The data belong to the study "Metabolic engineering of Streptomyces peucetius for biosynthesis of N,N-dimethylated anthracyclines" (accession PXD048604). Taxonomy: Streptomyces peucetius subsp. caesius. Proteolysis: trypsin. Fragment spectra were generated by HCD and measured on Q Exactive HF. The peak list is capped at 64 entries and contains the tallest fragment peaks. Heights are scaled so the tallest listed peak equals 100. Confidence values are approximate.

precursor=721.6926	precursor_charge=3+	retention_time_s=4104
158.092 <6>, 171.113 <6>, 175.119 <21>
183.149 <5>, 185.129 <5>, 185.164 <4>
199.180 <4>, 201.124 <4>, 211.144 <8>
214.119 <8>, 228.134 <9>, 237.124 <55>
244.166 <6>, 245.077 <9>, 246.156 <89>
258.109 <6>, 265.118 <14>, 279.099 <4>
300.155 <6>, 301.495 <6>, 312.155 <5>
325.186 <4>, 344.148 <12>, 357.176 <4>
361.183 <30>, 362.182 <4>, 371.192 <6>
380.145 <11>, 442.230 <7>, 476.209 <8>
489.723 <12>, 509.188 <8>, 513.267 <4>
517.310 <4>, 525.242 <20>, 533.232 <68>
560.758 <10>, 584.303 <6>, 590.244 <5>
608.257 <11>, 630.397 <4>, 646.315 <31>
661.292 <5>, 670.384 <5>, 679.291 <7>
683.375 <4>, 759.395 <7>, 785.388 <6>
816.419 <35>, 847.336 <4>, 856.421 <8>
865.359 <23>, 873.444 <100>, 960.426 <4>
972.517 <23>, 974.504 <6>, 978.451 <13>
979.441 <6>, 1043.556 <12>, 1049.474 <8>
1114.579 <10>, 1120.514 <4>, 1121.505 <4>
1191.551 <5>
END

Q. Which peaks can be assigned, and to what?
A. y1-NH3 = 158.092; VA internal = 171.113; y1 = 175.119; LA internal = 185.129; AAA internal = 214.119; AVG internal = 228.134; a2 = 237.124; DE internal = 245.077; y2 = 246.156; AAD internal = 258.109; b2 = 265.118; YD internal = 279.099; EVA internal = 300.155; DEV internal = 344.148; VAAD internal = 357.176; y3 = 361.183; EVAA internal = 371.192; b3 = 380.145; y4 = 476.209; b4 = 509.188; y11-H2O 2+ = 513.267; y5 = 533.232; y13-H2O 2+ = 584.303; b5-H2O = 590.244; b5 = 608.257; y6 = 646.315; b6 = 679.291; y7 = 759.395; y8 = 816.419; y9-NH3 = 856.421; b8 = 865.359; y9 = 873.444; b9-H2O = 960.426; y10 = 972.517; b9 = 978.451; y11 = 1043.556; b10 = 1049.474; y12 = 1114.579; b11 = 1120.514; b12 = 1191.551

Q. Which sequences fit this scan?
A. TYDEVAADLAAAVGGLLGDDAR - 99%

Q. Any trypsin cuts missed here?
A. The peptide contains none.

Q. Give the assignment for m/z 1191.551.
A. It is b12 at m/z 1191.551: the first 12 residues (TYDEVAADLAAA), charge 1+.